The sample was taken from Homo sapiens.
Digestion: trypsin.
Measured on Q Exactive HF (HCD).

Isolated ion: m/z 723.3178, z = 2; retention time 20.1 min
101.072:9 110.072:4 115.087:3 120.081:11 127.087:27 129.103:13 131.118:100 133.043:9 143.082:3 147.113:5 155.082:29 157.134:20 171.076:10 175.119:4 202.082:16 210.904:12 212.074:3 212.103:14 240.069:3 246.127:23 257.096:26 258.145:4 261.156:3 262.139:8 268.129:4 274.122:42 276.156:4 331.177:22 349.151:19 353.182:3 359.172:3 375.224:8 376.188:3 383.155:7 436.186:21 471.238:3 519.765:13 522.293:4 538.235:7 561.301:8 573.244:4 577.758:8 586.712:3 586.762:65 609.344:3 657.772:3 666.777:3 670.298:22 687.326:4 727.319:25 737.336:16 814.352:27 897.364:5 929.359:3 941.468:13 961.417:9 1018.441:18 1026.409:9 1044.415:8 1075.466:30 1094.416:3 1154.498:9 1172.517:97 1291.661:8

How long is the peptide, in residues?
A total of 13 residues.

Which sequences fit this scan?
{"LC[+57.0215]PGGFSGPHC[+57.0215]EK": "99%"}

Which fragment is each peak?
y1 = 147.113, y2 = 276.156, y3 = 436.186, y4 = 573.244, y5 = 670.298, y6 = 727.319, y7 = 814.352, y8 = 961.417, y9 = 1018.441, y10 = 1075.466, y10²⁺ = 538.235, y11 = 1172.517, y11²⁺ = 586.762, y12²⁺ = 666.777, b2 = 274.122, y1-H2O = 129.103, y2-H2O = 258.145, y11-H2O = 1154.498, y11-H2O²⁺ = 577.758, y12-H2O²⁺ = 657.772, a2 = 246.127, internal-PG-CO = 127.087, internal-PG = 155.082, internal-PGG = 212.103, internal-GGFS = 349.151, internal-PGGF = 359.172, immonium H = 110.072, immonium F = 120.081, immonium C(cam) = 133.043